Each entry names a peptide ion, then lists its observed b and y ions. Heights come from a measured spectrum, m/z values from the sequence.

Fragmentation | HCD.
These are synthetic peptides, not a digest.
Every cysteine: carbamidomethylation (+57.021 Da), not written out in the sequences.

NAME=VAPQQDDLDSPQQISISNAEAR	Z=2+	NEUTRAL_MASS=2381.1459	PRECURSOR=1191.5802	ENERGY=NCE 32
m/z, Relative intensity, Ion
171.113, 2, b(2)
175.119, 9, y(1)
246.156, 20, y(2)
375.199, 10, y(3)
396.224, 3, b(4)
446.236, 10, y(4)
524.283, 3, b(5)
560.279, 11, y(5)
647.311, 60, y(6)
657.344, 2, y(12) 2+
700.860, 1, y(13) 2+
760.395, 17, y(7)
847.427, 100, y(8)
867.421, 4, b(8)
960.511, 33, y(9)
982.448, 2, b(9)
1069.480, 5, b(10)
1088.569, 15, y(10)
1106.527, 47, y(20) 2+
1142.046, 3, y(21) 2+
1216.628, 6, y(11)
1313.681, 85, y(12)
1400.713, 58, y(13)
1515.740, 27, y(14)
1628.824, 13, y(15)
1743.851, 11, y(16)
1858.878, 9, y(17)
1986.936, 5, y(18)
$$$$

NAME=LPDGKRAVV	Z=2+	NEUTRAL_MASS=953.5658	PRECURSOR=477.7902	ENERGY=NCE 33
m/z, Relative intensity, Ion
118.086, 2, y(1)
211.144, 3, b(2)
315.208, 8, y(6) 2+
326.171, 2, b(3)
372.722, 7, y(7) 2+
419.251, 3, b(8) 2+
421.248, 100, y(8) 2+
444.293, 2, y(4)
572.388, 2, y(5)
629.409, 32, y(6)
744.436, 43, y(7)
841.489, 26, y(8)
$$$$

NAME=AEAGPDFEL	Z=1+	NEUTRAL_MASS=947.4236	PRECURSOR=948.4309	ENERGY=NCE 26
m/z, Relative intensity, Ion
201.087, 7, b(2)
272.124, 7, b(3)
329.146, 9, b(4)
408.213, 8, y(3)
541.225, 31, b(6)
620.293, 100, y(5)
677.314, 89, y(6)
688.294, 75, b(7)
748.351, 91, y(7)
817.336, 81, b(8)
877.394, 6, y(8)
$$$$

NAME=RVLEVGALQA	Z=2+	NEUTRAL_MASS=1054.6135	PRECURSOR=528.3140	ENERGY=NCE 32
m/z, Relative intensity, Ion
218.114, 12, y(2)
299.190, 1, b(5) 2+
327.700, 6, b(6) 2+
331.198, 3, y(3)
363.219, 6, b(7) 2+
369.261, 2, b(3)
498.303, 9, b(4)
597.372, 5, b(5)
654.393, 27, b(6)
725.430, 100, b(7)
838.515, 46, b(8)
966.573, 1, b(9)
$$$$